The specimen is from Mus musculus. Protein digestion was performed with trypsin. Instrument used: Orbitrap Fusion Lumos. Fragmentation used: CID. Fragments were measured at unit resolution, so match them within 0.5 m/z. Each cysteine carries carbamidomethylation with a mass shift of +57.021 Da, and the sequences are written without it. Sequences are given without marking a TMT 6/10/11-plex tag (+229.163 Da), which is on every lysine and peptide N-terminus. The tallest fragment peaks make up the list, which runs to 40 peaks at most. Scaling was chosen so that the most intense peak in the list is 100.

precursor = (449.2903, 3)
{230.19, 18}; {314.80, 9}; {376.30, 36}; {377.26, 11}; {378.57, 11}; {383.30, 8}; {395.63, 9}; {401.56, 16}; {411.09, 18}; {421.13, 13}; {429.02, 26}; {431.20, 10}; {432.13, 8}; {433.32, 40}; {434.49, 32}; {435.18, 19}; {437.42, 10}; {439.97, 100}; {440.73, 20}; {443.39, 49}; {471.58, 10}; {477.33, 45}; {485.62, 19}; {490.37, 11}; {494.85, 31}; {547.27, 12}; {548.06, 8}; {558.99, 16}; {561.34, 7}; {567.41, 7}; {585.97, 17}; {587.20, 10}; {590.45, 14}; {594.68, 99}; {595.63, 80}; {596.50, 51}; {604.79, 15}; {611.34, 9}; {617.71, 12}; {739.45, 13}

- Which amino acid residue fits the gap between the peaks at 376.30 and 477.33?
  The gap is 101.03, which matches threonine (T), residue mass 101.05.

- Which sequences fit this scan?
  LREQLTK
How sure: 98%
Alternative assignments: none

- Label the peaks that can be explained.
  {"b(3)²⁺": 314.80, "y(1)": 376.30, "y(1)+i": 377.26, "b(5)²⁺": 435.18, "precursor-H2O³⁺": 443.39, "y(2)": 477.33, "y(3)": 590.45, "b(3)-NH3": 611.34}

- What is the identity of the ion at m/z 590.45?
  mz=590.45; ion=y(3); description=the last 3 residues (LTK), charge 1+